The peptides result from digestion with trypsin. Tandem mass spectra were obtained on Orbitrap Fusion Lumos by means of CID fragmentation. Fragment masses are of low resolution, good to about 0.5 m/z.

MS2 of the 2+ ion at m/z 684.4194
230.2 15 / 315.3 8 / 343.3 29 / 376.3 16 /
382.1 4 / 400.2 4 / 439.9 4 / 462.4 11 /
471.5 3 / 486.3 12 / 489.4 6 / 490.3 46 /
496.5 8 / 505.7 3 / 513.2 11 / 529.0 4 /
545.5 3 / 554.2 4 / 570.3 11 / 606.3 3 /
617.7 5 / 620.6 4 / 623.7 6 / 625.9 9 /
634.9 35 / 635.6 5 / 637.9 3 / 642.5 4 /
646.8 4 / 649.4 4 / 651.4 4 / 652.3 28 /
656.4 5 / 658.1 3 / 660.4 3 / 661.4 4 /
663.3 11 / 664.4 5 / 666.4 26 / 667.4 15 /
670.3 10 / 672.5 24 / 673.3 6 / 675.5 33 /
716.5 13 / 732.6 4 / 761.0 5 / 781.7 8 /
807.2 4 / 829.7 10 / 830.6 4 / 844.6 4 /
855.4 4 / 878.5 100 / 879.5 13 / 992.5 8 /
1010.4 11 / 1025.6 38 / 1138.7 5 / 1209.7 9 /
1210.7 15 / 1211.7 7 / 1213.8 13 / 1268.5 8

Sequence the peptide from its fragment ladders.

The precursor at m/z 684.4194 with charge 2+ has a neutral mass of 1366.824 Da.

y series, C-terminal residue first, counted from water plus a proton (19.018):
y1 376.3: +357.3 = K(+229.16)
y2 489.4: +113.1 = L/I
y4 781.7: +292.3 = a gap that could be E + Y
y5 878.5: +96.8 = P
y6 1025.6: +147.1 = F
The gap from the last y ion to the whole peptide (MH+) is 342.2, which corresponds to L/I with the terminal +229.16

b ions read from the N-terminal end; the starting point is a proton (1.007):
b1 343.3: +342.3 = L/I with the terminal +229.16
b2 490.3: +147.0 = F
b4 716.5: +226.2 = a gap that could be E + P, or L/I + L/I
b5 879.5: +163.0 = Y
b6 992.5: +113.0 = L/I
MH+ - H2O - last b ion: 357.3 = K(+229.16)

Joining the ladders at b 716.5 and y 781.7: 129.4 = E

So the match is [+229.1629]-LFPEYLK[+229.1629], and its mass works out to 1366.827 Da. Note that the steps do not separate L from I.

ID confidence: near certain
Marked peaks:
315.3	a1
343.3	b1
376.3	y1
439.9	y5++
462.4	a2
471.5	y2-H2O
489.4	y2
490.3	b2
513.2	y6++
570.3	b3-NH3
675.5	precursor-H2O++
716.5	b4
781.7	y4
878.5	y5
879.5	b5
992.5	b6
1025.6	y6